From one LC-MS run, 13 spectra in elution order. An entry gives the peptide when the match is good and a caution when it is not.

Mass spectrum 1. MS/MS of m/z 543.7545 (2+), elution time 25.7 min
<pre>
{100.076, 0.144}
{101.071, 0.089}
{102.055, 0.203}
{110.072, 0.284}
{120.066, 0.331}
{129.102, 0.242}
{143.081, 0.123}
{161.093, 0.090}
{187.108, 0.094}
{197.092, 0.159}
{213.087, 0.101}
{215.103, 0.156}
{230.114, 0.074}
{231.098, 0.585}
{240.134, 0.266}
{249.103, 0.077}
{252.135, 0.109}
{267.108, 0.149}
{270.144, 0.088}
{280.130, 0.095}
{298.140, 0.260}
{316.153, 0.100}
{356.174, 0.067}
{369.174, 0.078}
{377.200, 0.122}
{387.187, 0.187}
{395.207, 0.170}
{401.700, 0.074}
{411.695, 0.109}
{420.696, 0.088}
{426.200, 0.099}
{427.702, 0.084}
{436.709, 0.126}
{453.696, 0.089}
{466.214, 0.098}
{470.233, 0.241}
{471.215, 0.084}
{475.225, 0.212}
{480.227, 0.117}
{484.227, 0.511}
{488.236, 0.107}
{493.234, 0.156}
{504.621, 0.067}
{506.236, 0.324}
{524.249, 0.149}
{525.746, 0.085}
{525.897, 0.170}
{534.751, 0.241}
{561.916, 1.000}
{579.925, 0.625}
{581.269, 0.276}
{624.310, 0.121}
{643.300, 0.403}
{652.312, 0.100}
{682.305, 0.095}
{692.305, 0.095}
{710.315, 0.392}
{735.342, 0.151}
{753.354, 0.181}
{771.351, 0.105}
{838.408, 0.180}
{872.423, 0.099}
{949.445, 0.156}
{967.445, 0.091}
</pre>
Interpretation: [Formyl]-VSTQHEKET, probability 90%
Chemical formula: C44H71N13O19; Matched intensity: 61%
Peak annotations:
a1	100.08
Q immonium	101.07
y1-H2O	102.06
H immonium	110.07
y1	120.07
a2	187.11
b2-H2O	197.09
b2	215.10
internal TQ	230.11
y2-H2O	231.10
internal HE	267.11
b3-H2O	298.14
b3	316.15
y3	377.20
internal EKE	387.19
internal HEK	395.21
b4-H2O	426.20
y7-H2O++	427.70
y7++	436.71
y8-H2O++	471.22
b8-H2O++	475.23
y8++	480.23
b8++	484.23
y4-H2O	488.24
y4	506.24
internal HEKE	524.25
prec-H2O++	534.75
b5	581.27
y5	643.30
b6-H2O	692.31
b6	710.32
y6-H2O	753.35
y6	771.35
b7	838.41
y7	872.42
b8-H2O	949.45
b8	967.45

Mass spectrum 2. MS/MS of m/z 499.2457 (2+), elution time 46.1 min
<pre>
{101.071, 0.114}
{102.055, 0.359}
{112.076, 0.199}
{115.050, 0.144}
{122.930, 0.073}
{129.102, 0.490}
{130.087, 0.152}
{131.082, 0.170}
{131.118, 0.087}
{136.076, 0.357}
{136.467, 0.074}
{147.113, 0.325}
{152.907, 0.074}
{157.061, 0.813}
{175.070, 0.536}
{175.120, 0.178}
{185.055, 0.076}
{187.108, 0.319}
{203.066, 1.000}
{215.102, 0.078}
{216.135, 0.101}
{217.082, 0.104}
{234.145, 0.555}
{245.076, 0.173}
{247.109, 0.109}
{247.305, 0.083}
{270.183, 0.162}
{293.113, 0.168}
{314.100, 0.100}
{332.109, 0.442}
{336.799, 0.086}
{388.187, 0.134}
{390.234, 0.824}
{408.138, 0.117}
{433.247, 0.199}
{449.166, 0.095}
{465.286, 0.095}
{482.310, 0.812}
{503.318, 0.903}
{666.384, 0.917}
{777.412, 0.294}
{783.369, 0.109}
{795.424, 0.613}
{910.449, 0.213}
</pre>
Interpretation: SDEYLK[Formyl]SK, probability 90%
Chemical formula: C43H68N10O17; Matched intensity: 70%
Peak annotations:
E immonium	102.06
y1-H2O	129.10
y1-NH3	130.09
Y immonium	136.08
y1	147.11
a2	175.07
b2-H2O	185.06
b2	203.07
y2-H2O	216.14
internal DE-CO	217.08
y2	234.15
internal DE	245.08
internal LK[Formyl]	270.18
internal EY	293.11
b3-H2O	314.10
b3	332.11
y3	390.23
internal DEY	408.14
internal YLK[Formyl]	433.25
y4	503.32
y5	666.38
y6-H2O	777.41
y6	795.42
y7	910.45

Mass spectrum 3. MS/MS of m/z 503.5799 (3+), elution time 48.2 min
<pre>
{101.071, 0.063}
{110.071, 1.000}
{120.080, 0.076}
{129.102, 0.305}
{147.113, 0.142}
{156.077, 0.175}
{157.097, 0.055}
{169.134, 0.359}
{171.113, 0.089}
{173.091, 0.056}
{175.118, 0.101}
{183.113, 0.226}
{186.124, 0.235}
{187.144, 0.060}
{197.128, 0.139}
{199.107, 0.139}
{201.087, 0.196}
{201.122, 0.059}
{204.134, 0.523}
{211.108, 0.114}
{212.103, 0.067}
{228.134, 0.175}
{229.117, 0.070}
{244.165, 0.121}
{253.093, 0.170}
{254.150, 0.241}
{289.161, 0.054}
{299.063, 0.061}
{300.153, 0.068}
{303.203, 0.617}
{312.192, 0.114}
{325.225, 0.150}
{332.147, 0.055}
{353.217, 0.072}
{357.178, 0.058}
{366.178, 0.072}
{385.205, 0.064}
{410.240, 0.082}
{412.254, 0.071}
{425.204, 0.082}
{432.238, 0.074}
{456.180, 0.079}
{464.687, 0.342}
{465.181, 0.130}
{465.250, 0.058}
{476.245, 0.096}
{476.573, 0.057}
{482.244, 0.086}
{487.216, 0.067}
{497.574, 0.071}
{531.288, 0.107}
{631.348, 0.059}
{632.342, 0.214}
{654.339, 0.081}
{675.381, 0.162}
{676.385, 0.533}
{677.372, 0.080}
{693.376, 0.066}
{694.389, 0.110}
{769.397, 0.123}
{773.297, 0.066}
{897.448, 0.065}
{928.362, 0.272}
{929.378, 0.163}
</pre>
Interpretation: HDLVM[Oxidation]QHTLQ[Deamidated]NR, probability 85%; alternatively HDLVM[Oxidation]QHTLQN[Deamidated]R, probability 10%
Chemical formula: C62H101N21O21S; Matched intensity: 23%
Peak annotations, assuming the first:
Q immonium	101.07
H immonium	110.07
y1	175.12
b2	253.09
y2	289.16
internal LQ[Deamidated]N	357.18
b3	366.18
y6++	385.21
b4	465.25
prec-H2O+++	497.57
y4	531.29
y5	632.34
y6	769.40
y7	897.45

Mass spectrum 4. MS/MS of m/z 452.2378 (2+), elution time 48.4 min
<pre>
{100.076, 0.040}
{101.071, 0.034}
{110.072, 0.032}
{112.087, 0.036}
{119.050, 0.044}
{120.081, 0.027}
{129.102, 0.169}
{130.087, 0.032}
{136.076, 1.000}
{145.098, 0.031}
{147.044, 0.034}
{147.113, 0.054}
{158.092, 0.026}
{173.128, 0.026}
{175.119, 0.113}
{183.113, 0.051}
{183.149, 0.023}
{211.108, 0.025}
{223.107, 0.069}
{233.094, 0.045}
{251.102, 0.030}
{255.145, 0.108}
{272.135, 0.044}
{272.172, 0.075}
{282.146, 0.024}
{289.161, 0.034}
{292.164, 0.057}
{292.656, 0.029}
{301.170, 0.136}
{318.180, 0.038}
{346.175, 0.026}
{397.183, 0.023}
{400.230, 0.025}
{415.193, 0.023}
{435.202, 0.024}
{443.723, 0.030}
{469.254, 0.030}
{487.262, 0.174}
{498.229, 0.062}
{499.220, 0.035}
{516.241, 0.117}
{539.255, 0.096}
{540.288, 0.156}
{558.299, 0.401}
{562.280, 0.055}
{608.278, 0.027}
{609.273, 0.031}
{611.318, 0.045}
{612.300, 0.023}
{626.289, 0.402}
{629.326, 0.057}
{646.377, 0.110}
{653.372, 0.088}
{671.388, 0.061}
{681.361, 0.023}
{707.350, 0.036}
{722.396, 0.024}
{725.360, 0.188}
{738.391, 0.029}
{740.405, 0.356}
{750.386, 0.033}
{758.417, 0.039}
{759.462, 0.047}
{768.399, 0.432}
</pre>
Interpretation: YS[Dehydrated]IASQPR, probability 85%; alternatively anything else, probability 15%
Chemical formula: C40H62N12O12; Matched intensity: 50%
Peak annotations:
Q immonium	101.07
R-NH3 immonium	112.09
Y immonium	136.08
y1-NH3	158.09
y1	175.12
internal S[Dehydrated]I	183.11
b2	233.09
y2-NH3	255.15
y2	272.17
a3	318.18
b3	346.18
y3	400.23
prec-NH3++	443.72
y4-H2O	469.25
y4	487.26
y5-H2O	540.29
y5	558.30
y6-H2O	653.37
y6	671.39
y7-H2O	722.40
y7	740.41

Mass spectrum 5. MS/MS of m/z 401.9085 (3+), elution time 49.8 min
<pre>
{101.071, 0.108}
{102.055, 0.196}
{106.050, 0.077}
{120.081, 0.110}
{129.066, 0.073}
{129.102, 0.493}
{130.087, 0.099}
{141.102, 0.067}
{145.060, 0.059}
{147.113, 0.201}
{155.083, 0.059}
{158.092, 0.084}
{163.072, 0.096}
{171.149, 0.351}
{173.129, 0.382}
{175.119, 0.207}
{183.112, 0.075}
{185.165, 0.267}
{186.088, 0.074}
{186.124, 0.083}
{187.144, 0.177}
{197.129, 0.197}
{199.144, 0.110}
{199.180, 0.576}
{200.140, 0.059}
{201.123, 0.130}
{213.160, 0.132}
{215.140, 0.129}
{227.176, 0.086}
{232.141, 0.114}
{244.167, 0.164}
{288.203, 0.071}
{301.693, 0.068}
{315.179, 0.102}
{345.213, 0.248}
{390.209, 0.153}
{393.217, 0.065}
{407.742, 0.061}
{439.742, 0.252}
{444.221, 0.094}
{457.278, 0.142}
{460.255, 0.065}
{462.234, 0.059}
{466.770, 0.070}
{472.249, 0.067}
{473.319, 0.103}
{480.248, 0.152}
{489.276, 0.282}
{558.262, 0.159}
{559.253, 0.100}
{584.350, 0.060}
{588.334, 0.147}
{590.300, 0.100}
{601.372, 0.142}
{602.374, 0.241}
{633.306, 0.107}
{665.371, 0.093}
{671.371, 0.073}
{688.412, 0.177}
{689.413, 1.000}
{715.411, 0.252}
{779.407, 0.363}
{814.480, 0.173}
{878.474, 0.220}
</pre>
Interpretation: LIVVNK[Carbamidomethyl]SM[Oxidation]VK, probability 90%
Chemical formula: C53H98N14O15S; Matched intensity: 37%
Peak annotations:
y1-H2O	129.10
y1-NH3	130.09
y1	147.11
a2	199.18
b2	227.18
y6++	390.21
y3	393.22
y7-CH4SO++	407.74
y7++	439.74
y8-CH4SO++	457.28
y4-H2O	462.23
y4	480.25
y8++	489.28
y5-CH4SO	601.37
y5	665.37
y6-CH4SO	715.41
y6	779.41
y7-CH4SO	814.48
y7	878.47

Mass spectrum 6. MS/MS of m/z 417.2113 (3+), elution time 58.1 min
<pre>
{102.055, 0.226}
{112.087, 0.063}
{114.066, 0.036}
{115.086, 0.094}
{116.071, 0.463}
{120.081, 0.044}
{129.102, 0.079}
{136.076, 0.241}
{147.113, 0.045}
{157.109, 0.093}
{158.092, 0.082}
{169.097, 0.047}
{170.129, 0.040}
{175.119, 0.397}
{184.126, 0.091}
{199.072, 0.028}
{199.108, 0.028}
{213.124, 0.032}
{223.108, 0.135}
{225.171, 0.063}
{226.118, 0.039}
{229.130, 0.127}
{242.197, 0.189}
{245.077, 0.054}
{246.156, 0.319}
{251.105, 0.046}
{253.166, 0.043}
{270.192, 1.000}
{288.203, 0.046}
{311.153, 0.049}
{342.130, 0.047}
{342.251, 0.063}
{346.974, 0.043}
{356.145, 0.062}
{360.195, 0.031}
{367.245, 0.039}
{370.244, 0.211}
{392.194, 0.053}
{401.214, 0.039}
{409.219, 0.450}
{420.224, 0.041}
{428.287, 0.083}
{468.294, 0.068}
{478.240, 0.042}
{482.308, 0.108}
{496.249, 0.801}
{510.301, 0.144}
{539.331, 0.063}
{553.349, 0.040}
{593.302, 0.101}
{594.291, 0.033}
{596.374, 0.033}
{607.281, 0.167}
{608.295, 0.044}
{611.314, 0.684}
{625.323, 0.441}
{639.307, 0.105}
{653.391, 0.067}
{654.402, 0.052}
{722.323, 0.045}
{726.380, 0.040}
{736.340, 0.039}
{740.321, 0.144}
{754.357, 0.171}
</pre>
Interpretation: RLPE[Methyl]DESYAR, probability 90%
Chemical formula: C53H84N16O19; Matched intensity: 61%
Peak annotations:
E immonium	102.06
R-NH3 immonium	112.09
Y immonium	136.08
y1-H2O	157.11
y1-NH3	158.09
y1	175.12
b3++	184.13
y2-NH3	229.13
a2	242.20
internal DE	245.08
y2	246.16
b2-NH3	253.17
b2	270.19
internal PE[Methyl]D	356.15
b3	367.25
y3-NH3	392.19
y3	409.22
y4-H2O	478.24
a4	482.31
y4	496.25
b4	510.30
y5-H2O	607.28
b5	625.32
y6	740.32

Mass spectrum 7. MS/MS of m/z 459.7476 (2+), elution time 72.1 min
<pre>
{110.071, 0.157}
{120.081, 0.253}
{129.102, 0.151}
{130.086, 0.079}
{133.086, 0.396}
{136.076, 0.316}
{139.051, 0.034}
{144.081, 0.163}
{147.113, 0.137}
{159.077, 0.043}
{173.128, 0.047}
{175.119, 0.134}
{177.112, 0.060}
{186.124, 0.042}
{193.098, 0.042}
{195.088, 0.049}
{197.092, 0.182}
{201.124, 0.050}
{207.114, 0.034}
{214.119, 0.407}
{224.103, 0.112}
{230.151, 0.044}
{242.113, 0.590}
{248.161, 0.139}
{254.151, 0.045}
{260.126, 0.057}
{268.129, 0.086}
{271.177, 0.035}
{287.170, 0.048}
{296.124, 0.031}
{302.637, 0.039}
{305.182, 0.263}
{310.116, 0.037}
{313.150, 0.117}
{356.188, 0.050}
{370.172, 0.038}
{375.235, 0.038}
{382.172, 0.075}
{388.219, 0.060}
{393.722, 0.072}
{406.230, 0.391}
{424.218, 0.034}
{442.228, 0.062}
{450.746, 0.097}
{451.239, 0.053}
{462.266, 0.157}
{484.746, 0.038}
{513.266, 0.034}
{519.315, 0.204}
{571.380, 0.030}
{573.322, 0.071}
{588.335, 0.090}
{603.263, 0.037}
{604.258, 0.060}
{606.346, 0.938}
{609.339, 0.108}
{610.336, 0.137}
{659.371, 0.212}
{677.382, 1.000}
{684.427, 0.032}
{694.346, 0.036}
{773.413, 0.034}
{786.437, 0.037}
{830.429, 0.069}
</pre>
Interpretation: [Formyl]-NVASLTGTK, probability 80%; alternatively anything else, probability 20%
Peak annotations:
y1-H2O	129.10
y1-NH3	130.09
y1	147.11
internal AS	159.08
internal SL-CO	173.13
internal SL	201.12
a2	214.12
b2-H2O	224.10
y2-H2O	230.15
b2	242.11
y2	248.16
internal TGT	260.13
y3-H2O	287.17
b3-NH3	296.12
y3	305.18
b3	313.15
b4-H2O	382.17
y4-H2O	388.22
y4	406.23
prec-H2O++	450.75
prec-NH3++	451.24
b5	513.27
y5	519.32
y6-H2O	588.34
y6	606.35
y7-H2O	659.37
y7	677.38

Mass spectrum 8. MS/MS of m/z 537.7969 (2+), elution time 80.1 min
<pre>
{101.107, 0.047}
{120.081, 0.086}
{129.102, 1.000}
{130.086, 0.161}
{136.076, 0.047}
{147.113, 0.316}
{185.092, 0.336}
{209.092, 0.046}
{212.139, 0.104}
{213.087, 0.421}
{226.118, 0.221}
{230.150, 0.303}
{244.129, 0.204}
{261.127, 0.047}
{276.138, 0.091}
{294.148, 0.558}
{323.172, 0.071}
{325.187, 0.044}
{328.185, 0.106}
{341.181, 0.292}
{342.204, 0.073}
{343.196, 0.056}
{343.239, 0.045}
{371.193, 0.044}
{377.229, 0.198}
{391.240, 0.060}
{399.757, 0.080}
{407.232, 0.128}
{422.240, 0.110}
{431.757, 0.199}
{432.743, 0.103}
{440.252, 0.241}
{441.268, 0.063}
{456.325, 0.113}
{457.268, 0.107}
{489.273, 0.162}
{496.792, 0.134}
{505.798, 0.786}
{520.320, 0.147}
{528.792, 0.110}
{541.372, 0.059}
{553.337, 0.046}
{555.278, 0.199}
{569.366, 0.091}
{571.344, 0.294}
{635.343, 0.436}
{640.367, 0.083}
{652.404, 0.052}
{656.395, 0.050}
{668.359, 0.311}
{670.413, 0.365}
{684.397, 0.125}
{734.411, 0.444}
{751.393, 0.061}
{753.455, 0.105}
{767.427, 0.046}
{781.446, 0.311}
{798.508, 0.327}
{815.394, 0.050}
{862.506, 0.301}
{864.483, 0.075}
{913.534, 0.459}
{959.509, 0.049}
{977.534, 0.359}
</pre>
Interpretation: PDKVDLIM[Oxidation]K, probability 99%
Chemical formula: C47H83N11O15S; Matched intensity: 85%
Peak annotations:
K immonium	101.11
y1-H2O	129.10
y1-NH3	130.09
y1	147.11
a2	185.09
b2	213.09
y2-CH4SO	230.15
internal DK	244.13
internal IM[Oxidation]	261.13
y2-H2O	276.14
y2	294.15
b3-H2O	323.17
internal VDL	328.19
b3	341.18
internal DLI	342.20
internal DKV	343.20
y7-CH4SO++	399.76
y3	407.23
b4-H2O	422.24
y7++	431.76
b4	440.25
internal VDLI	441.27
y8-CH4SO++	457.27
y8++	489.27
prec-CH4SO++	505.80
y4	520.32
prec-H2O++	528.79
b5	555.28
y5-CH4SO	571.34
y5	635.34
a6	640.37
b6	668.36
y6-CH4SO	670.41
y6	734.41
a7	753.46
b7	781.45
y7-CH4SO	798.51
y7	862.51
b8-CH4SO	864.48
y8-CH4SO	913.53
y8	977.53

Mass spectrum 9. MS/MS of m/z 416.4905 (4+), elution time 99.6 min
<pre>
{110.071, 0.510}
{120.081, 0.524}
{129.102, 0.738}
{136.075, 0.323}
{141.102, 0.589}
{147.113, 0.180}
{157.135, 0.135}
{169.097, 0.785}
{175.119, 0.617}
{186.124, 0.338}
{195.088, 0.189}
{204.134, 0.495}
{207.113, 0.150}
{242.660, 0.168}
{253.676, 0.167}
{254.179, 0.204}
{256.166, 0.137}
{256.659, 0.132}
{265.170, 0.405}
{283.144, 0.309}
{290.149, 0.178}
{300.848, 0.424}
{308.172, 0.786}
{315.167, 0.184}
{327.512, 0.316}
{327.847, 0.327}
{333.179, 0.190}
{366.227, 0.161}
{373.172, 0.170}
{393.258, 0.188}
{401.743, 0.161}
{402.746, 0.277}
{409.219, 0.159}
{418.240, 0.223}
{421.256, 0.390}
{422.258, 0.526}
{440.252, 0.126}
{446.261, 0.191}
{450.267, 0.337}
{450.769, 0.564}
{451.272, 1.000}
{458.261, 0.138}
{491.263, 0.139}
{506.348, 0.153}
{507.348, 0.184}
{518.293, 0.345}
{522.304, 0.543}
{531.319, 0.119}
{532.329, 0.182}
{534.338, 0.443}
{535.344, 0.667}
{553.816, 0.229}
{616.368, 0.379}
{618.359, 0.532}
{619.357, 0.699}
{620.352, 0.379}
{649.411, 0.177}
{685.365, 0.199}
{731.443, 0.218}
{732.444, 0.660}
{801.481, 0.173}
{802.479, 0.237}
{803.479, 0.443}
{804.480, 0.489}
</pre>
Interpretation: LKDTVASFK[Carbamidomethyl]AVLEGK, probability 40%; alternatively anything else, probability 60%
Peak annotations:
F immonium	120.08
y1-H2O	129.10
y1	147.11
y2-H2O	186.12
y2	204.13
y3-H2O	315.17
y3	333.18
b4-H2O	440.25
y4	446.26
b4	458.26
y9++	518.29
y10++	553.82
y6	616.37
y7	801.48

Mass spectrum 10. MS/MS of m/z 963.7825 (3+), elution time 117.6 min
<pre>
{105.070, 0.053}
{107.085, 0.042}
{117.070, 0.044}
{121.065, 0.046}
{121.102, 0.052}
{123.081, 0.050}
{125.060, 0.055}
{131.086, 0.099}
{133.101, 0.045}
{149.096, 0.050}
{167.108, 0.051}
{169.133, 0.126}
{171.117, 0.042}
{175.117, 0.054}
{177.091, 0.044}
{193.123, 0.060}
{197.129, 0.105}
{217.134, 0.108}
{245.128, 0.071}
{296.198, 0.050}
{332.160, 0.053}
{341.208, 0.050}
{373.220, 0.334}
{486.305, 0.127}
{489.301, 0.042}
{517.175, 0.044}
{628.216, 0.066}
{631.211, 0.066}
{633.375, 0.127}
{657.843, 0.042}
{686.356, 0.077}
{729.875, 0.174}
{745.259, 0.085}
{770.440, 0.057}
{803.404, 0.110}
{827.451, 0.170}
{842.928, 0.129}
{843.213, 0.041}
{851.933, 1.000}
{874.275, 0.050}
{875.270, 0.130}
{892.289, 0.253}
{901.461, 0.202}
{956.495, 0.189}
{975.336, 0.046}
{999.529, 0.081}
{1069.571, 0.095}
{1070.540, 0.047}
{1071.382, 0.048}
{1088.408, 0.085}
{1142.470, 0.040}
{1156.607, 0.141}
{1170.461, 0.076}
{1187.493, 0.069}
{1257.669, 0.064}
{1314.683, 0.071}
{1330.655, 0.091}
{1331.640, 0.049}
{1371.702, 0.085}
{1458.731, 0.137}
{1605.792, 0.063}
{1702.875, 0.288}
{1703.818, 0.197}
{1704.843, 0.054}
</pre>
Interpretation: IC[Trioxidation]HDNNM[Oxidation]PVVPFSGGTSLEGHFLPTR, probability 85%; alternatively anything else, probability 15%
Chemical formula: C124H189N35O41S2; Matched intensity: 78%
Peak annotations:
internal PV-CO	169.13
y1	175.12
internal PV	197.13
internal PF-CO	217.13
internal PF	245.13
internal PVV	296.20
internal PFS	332.16
y3	373.22
y4	486.31
b4	517.18
b5	631.21
y5	633.38
y12++	657.84
y13++	686.36
y14++	729.88
b6	745.26
y6	770.44
y15++	803.40
y7	827.45
y16-H2O++	842.93
y16++	851.93
b7-H2O	874.28
b7-NH3	875.27
b7	892.29
y17++	901.46
y8	956.50
y19++	999.53
y9	1069.57
b9-NH3	1071.38
b9	1088.41
y10	1156.61
b10-NH3	1170.46
b10	1187.49
y11	1257.67
y12	1314.68
y13	1371.70
y14	1458.73
y15	1605.79
y16	1702.88

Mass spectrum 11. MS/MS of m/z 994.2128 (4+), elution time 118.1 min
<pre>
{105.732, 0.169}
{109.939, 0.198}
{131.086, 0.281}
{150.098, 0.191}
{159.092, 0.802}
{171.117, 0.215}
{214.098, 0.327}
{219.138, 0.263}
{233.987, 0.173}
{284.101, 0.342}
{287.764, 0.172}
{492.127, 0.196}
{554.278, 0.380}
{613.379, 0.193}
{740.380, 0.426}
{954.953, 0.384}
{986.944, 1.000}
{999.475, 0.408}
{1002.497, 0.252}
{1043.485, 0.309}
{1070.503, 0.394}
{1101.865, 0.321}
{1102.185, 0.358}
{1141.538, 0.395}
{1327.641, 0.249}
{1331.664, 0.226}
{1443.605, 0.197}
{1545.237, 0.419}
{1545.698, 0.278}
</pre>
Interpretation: WNGEALTIDEETGEDKVIPGLM[Oxidation]AC[Carbamidomethyl]GEAAC[Carbamidomethyl]VSVHGANR as its M+1 isotope, probability 70%; alternatively WNGEALTIDEETGEDKVIP[Oxidation]GLMAC[Carbamidomethyl]GEAAC[Carbamidomethyl]VSVHGANR as its M+1 isotope, probability 20%
Peak annotations, assuming the first:
W immonium	159.09
b2-NH3	284.10
y5	554.28
y7	740.38
y19++	986.94
y9	999.48
y20++	1043.49
y10	1070.50
y11	1141.54
y13	1327.64
b14	1545.70

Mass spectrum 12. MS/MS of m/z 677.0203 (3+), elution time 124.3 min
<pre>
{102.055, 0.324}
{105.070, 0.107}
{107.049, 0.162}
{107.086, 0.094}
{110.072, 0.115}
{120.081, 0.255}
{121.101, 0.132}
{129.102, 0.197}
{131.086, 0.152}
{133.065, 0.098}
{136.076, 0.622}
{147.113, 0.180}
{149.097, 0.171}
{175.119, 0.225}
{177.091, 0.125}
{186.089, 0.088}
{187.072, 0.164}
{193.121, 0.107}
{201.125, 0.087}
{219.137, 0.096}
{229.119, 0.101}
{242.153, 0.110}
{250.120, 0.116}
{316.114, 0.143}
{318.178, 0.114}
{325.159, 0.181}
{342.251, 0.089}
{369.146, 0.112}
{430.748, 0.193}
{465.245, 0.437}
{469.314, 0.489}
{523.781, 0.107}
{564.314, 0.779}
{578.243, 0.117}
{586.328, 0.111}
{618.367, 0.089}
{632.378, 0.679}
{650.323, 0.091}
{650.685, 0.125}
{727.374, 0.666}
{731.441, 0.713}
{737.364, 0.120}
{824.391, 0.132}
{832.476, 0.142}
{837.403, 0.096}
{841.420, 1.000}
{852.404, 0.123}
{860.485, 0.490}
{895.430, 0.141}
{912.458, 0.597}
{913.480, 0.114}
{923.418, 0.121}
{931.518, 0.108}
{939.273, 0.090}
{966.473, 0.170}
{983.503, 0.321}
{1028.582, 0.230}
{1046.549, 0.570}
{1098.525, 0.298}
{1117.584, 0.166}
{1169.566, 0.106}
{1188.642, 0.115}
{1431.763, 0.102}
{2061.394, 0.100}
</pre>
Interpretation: KGALVYVEADAANYVFE[Methyl]R, probability 90%
Chemical formula: C93H141N23O28; Matched intensity: 72%
Peak annotations:
E immonium	102.06
b3-H2O++	120.08
Y immonium	136.08
y1	175.12
internal AN	186.09
internal AD	187.07
internal VE-CO	201.13
internal VE	229.12
internal EAD	316.11
y2	318.18
b8++	430.75
y3	465.25
b5	469.31
b10++	523.78
y4	564.31
b6	632.38
y5	727.37
b7	731.44
y6-NH3	824.39
y6	841.42
b8	860.49
y7-NH3	895.43
y7	912.46
b9	931.52
y8-NH3	966.47
y8	983.50
b10	1046.55
y9	1098.53
b11	1117.58
y10	1169.57
b12	1188.64

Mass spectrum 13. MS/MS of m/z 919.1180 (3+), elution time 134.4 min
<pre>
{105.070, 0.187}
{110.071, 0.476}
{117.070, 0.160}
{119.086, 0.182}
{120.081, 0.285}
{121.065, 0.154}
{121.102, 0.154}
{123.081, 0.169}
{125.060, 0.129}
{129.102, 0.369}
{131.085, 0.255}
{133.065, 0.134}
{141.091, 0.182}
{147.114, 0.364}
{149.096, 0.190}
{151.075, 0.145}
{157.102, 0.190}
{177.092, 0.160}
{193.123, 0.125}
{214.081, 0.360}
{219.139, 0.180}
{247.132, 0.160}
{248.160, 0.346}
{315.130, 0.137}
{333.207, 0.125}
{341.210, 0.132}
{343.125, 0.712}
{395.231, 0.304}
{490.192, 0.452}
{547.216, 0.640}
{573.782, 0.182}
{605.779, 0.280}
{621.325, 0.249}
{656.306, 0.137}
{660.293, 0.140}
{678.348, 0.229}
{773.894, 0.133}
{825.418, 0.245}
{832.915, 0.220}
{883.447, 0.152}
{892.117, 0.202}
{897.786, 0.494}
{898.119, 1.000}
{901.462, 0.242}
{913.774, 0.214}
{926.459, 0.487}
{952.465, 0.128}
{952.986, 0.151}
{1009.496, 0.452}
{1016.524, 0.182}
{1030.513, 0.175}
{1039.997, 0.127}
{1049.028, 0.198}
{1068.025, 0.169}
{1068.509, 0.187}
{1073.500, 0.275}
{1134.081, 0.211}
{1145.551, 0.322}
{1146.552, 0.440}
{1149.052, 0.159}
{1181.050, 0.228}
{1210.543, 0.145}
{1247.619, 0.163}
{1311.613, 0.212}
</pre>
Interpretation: [Formyl]-ANEFGIKLEDVSITHM[Oxidation]TFGPEFTK, probability 90%
Chemical formula: C124H187N29O40S; Matched intensity: 68%
Peak annotations:
H immonium	110.07
F immonium	120.08
y1-H2O	129.10
y1	147.11
b2	214.08
y2	248.16
a3	315.13
b3	343.13
y3	395.23
b4	490.19
b5	547.22
y10-CH4SO++	573.78
y10++	605.78
y5	621.33
y11++	656.31
b6	660.29
y6	678.35
y7	825.42
b15-H2O++	832.92
prec-CH4SO+++	897.79
prec-CH4SO+++ iso1	898.12
b8	901.46
y8	926.46
y9-CH4SO	1009.50
b9	1030.51
y18-NH3++	1040.00
b19++	1068.03
y9	1073.50
b10	1145.55
y10-CH4SO	1146.55
b21++	1181.05
y10	1210.54
y11	1311.61

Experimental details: Organism: Saccharomyces cerevisiae. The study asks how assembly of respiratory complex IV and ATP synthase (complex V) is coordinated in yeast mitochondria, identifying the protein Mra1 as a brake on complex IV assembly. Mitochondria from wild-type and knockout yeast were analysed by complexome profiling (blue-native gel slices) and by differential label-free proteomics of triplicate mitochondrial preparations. The digestion used trypsin. Spectra were acquired on Orbitrap Exploris 480.